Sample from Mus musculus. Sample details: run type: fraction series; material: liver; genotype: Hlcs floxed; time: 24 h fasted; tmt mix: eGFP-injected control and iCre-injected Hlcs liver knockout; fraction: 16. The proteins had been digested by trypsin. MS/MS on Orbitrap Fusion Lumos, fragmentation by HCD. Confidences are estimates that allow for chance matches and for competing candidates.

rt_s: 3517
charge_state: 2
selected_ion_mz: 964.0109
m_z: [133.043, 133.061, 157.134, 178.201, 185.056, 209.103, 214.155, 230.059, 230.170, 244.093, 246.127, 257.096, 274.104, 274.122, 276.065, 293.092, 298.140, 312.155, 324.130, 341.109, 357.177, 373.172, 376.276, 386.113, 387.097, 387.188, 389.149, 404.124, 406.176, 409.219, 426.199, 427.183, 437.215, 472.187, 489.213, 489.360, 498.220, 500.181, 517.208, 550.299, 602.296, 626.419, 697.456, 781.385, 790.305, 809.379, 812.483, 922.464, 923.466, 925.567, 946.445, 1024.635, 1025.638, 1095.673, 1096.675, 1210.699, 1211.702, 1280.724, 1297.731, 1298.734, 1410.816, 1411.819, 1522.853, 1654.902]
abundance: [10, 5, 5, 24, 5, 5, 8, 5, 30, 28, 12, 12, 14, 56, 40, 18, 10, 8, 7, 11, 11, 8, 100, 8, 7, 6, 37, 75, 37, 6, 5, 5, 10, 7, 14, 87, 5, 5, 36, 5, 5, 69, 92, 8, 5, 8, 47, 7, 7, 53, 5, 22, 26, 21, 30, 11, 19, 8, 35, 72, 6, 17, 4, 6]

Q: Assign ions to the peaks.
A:
- 133.043: immonium C(cam)
- 209.103: internal AH
- 230.170: tag ion
- 244.093: internal DQ
- 246.127: a2+
- 274.104: internal SDA
- 274.122: b2+
- 276.065: internal C(+57.02)D
- 324.130: internal DAH
- 357.177: internal DQI
- 373.172: internal SDAV
- 376.276: y1+
- 387.188: internal ISDA
- 389.149: b3+
- 404.124: internal C(+57.02)DQ
- 437.215: internal LDAH
- 489.213: a4+
- 489.360: y2+
- 500.181: b4-NH3+
- 517.208: b4+
- 626.419: y3+
- 697.456: y4+
- 812.483: y5+
- 925.567: y6+
- 1024.635: y7+
- 1025.638: y7+ 13C
- 1095.673: y8+
- 1210.699: y9+
- 1297.731: y10+
- 1410.816: y11+

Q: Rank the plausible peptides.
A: IC(+57.02)DQISDAVLDAHLK(+229.16) - confident, 99%

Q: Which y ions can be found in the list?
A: y1, y2, y3, y4, y5, y6, y7, y8, y9, y10 and y11.

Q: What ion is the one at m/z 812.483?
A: The peak at m/z 812.483 is y5+: the last 5 residues (DAHLK), charge 1+.

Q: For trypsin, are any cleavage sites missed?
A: No site was missed.

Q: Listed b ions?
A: b2, b3 and b4.